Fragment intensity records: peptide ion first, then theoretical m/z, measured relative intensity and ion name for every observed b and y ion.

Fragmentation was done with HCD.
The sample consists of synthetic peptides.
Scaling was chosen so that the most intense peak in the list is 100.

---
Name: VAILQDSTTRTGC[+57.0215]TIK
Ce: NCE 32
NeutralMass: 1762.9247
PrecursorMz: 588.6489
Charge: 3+
peak_list:
  147.113: 20  # y1
  171.113: 36  # b2
  260.197: 7  # y2
  284.197: 19  # b3
  361.245: 2  # y3
  397.281: 2  # b4
  468.750: 1  # y8²⁺
  519.274: 3  # y9²⁺
  521.275: 2  # y4
  562.790: 19  # y10²⁺
  578.297: 1  # y5
  620.304: 26  # y11²⁺
  679.344: 4  # y6
  684.333: 74  # y12²⁺
  740.875: 100  # y13²⁺
  797.417: 44  # y14²⁺
  832.935: 29  # y15²⁺
  835.445: 1  # y7
  936.493: 3  # y8
  1037.541: 2  # y9
  1124.573: 6  # y10
  1239.600: 10  # y11
  1367.658: 4  # y12

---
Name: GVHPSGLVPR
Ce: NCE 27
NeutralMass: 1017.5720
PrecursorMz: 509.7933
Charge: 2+
peak_list:
  157.097: 1  # b2
  175.119: 2  # y1
  272.172: 3  # y2
  294.156: 62  # b3
  363.219: 7  # y7²⁺
  371.240: 1  # y3
  391.209: 1  # b4
  422.737: 16  # b9²⁺
  431.748: 48  # y8²⁺
  478.241: 1  # b5
  481.283: 1  # y9²⁺
  541.346: 2  # y5
  628.378: 6  # y6
  648.346: 1  # b7
  725.430: 100  # y7
  747.415: 2  # b8
  862.489: 2  # y8

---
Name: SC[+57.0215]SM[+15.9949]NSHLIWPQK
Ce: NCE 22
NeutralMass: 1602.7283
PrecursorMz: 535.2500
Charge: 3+
peak_list:
  147.113: 3  # y1
  248.070: 19  # b2
  372.224: 5  # y3
  410.639: 3  # b7²⁺
  467.181: 3  # b8²⁺
  523.723: 1  # b9²⁺
  558.303: 4  # y4
  561.806: 3  # y9²⁺
  616.763: 1  # b10²⁺
  635.324: 7  # y10²⁺
  671.388: 2  # y5
  678.840: 100  # y11²⁺
  758.855: 5  # y12²⁺
  784.472: 3  # y6

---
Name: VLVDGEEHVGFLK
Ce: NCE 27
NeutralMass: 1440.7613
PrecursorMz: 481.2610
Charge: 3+
peak_list:
  147.113: 7  # y1
  204.136: 1  # y3²⁺
  213.160: 34  # b2
  260.197: 4  # y2
  312.228: 1  # b3
  350.711: 1  # y6²⁺
  407.265: 1  # y3
  415.232: 2  # y7²⁺
  427.255: 1  # b4
  440.214: 1  # b8²⁺
  464.287: 8  # y4
  479.753: 1  # y8²⁺
  508.264: 32  # y9²⁺
  518.259: 1  # b10²⁺
  563.355: 5  # y5
  565.777: 50  # y10²⁺
  615.312: 100  # y11²⁺
  671.854: 19  # y12²⁺
  700.414: 5  # y6
  829.457: 4  # y7
  879.421: 1  # b8
  958.499: 1  # y8
  1015.521: 5  # y9
  1130.548: 6  # y10
  1182.579: 1  # b11
  1229.616: 1  # y11

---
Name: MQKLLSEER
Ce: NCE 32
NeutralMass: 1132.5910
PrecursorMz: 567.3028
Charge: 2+
peak_list:
  175.119: 83  # y1
  260.106: 54  # b2
  304.162: 10  # y2
  388.201: 10  # b3
  433.204: 5  # y3
  437.753: 38  # y7²⁺
  501.285: 24  # b4
  501.783: 8  # y8²⁺
  520.236: 48  # y4
  614.369: 5  # b5
  633.320: 83  # y5
  746.404: 100  # y6
  874.499: 92  # y7
  1002.558: 9  # y8

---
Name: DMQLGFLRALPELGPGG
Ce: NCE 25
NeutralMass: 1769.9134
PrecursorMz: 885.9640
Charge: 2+
peak_list:
  230.114: 41  # y3
  287.135: 37  # y4
  375.133: 7  # b3
  400.219: 11  # y5
  488.217: 4  # b4
  626.314: 100  # y7
  742.900: 5  # b13²⁺
  771.411: 7  # b14²⁺
  848.448: 18  # b16²⁺
  1145.614: 84  # b10
  1283.711: 7  # y13
  1371.709: 5  # b12
  1484.793: 9  # b13
  1541.814: 5  # b14

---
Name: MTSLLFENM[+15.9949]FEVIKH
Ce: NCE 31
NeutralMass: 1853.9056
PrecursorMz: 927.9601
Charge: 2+
peak_list:
  156.077: 100  # y1
  233.095: 38  # b2
  284.172: 48  # y2
  320.127: 26  # b3
  397.256: 33  # y3
  433.212: 33  # b4
  496.324: 15  # y4
  546.296: 15  # b5
  625.367: 10  # y5
  655.316: 12  # y10²⁺
  693.364: 4  # b6
  711.858: 10  # y11²⁺
  772.435: 13  # y6
  811.916: 7  # y13²⁺
  822.407: 3  # b7
  919.471: 12  # y7
  1033.514: 20  # y8
  1162.556: 30  # y9
  1309.625: 56  # y10
  1422.709: 19  # y11
  1622.825: 3  # y13

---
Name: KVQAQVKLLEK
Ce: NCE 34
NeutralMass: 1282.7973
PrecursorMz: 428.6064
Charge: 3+
peak_list:
  147.113: 100  # y1
  178.618: 1  # b3²⁺
  214.137: 1  # b4²⁺
  228.171: 30  # b2
  276.155: 55  # y2
  278.166: 3  # b5²⁺
  315.713: 6  # y5²⁺
  356.229: 28  # b3
  365.247: 5  # y6²⁺
  389.239: 61  # y3
  391.748: 2  # b7²⁺
  429.276: 16  # y7²⁺
  448.290: 22  # b8²⁺
  464.795: 24  # y8²⁺
  502.324: 96  # y4
  504.832: 6  # b9²⁺
  528.824: 26  # y9²⁺
  555.325: 27  # b5
  569.353: 6  # b10²⁺
  578.358: 38  # y10²⁺
  630.419: 70  # y5
  654.393: 46  # b6
  729.487: 38  # y6
  782.488: 21  # b7
  857.545: 17  # y7
  895.572: 5  # b8
  928.583: 46  # y8
  1056.641: 3  # y9